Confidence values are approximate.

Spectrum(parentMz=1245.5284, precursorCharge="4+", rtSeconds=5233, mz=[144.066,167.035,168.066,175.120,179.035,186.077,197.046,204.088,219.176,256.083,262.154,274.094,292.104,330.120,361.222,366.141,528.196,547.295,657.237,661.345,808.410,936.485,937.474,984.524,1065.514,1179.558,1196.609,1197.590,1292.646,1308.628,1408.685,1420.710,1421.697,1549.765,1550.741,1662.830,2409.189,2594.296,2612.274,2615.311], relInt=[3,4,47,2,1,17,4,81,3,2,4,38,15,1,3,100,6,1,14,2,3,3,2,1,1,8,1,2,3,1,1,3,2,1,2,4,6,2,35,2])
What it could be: {"MLN[+2569.9046]TSSLLEQLNEQFNWVSR": "90%"}
Modifications: an N-glycan of composition HexNAc5Hex6NeuAc2 on N3; Precursor mass error: +0.1 ppm; Backbone bonds with an ion: 13 of 19; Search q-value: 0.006; From protein: Clusterin (CLU, P10909); Residues: 352-371; Taxon: Homo sapiens; Observed mass: 4978.084 Da; Stretches of unproven order: M1-L7
Fragment matches: 366.141 (ox HexHexNAc), 204.088 (ox HexNAc), 168.066 (ox HexNAc-2H2O), 274.094 (ox NeuAc-H2O), 2612.274 (Y1), 186.077 (ox HexNAc-H2O), 292.104 (ox NeuAc), 657.237 (ox HexHexNAcNeuAc), 1179.558 (y9), 528.196 (ox Hex2HexNAc), 2409.189 (Y0), 262.154 (y2), 1662.830 (y13), 808.410 (y6), 936.485 (y7), 144.066 (ox HexNAc fragment), 1420.710 (y11), 361.222 (y3), 1292.646 (y10), 661.345 (y5), 175.120 (y1), 1549.765 (y12), 1065.514 (y8), 547.295 (y4)

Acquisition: The specimen is from Homo sapiens. Experimental condition: material: laser-microdissected glomeruli (FFPE kidney biopsy); clinical group: dense deposit disease. The peptides result from digestion with trypsin.